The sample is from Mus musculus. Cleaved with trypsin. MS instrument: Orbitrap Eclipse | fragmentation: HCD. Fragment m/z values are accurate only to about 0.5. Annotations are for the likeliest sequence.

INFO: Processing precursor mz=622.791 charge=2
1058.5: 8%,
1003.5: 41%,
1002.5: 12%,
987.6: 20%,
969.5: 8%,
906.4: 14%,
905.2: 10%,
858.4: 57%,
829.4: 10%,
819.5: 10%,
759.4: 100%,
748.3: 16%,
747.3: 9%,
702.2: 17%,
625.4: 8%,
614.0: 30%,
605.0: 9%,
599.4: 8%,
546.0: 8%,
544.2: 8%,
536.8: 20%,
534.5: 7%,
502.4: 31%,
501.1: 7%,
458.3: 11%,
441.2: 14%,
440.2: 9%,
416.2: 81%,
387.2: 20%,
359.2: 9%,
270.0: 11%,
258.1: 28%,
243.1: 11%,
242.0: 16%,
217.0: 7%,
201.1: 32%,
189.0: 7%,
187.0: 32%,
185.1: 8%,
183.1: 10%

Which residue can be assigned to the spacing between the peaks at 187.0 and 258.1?
The match is alanine (A): gap 71.1, residue mass 71.0.

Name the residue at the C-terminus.
K, lysine.

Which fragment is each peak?
759.4 y9, 416.2 y4, 858.4 y10, 187.0 b2, 614.0 prec-H2O++, 258.1 b3, 987.6 y11, 387.2 b4, 702.2 y8, 458.3 a5, 829.4 b10, 359.2 a4, 1058.5 y12, 544.2 y6, 969.5 y11-H2O

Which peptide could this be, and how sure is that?
GEAEVGGTGAPGDK (0.99)

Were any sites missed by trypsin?
There are none.

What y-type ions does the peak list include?
y4, y6, y8, y9, y10, y11 and y12.